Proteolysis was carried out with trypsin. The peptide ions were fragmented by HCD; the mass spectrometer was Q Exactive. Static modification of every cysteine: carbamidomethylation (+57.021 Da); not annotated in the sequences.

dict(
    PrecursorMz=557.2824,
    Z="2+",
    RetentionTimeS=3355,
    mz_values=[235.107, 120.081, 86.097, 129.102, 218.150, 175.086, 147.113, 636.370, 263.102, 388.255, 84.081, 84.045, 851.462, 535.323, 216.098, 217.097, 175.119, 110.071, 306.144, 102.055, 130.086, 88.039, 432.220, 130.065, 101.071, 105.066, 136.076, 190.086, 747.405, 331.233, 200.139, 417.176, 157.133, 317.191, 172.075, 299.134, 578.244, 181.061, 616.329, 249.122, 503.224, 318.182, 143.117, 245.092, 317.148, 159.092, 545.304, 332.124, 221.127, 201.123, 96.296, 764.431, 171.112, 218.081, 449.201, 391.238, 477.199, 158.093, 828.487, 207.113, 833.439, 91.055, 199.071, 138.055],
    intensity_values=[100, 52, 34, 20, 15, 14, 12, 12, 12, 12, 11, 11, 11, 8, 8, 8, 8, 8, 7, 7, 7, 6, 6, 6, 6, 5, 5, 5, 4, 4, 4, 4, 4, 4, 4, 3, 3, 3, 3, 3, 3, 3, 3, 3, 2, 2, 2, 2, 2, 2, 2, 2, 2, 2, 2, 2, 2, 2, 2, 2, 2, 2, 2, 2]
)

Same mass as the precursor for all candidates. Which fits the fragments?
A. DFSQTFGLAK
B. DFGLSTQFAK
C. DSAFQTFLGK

A, that is, DFSQTFGLAK. b and y ions matched to peaks: 9 for A, 4 for B and 1 for C.

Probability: 99%
Ions assigned:
235.107	a(2)
120.081	imm F
86.097	imm L/I
129.102	y(1)-H2O
218.150	y(2)
147.113	y(1)
636.370	y(6)
263.102	b(2)
388.255	y(4)
84.081	imm K-NH3
84.045	imm Q-NH3
851.462	y(8)
535.323	y(5)
216.098	int SQ
306.144	int TFG
130.086	y(1)-NH3
88.039	a(1)
101.071	imm Q
747.405	y(7)-NH3
331.233	y(3)
200.139	y(2)-H2O
299.134	int SQT-H2O
249.122	int TF
318.182	int FGL
143.117	int GL-CO
245.092	b(2)-H2O
317.148	int SQT
332.124	b(3)-H2O
221.127	int TF-CO
201.123	y(2)-NH3
764.431	y(7)
171.112	int GL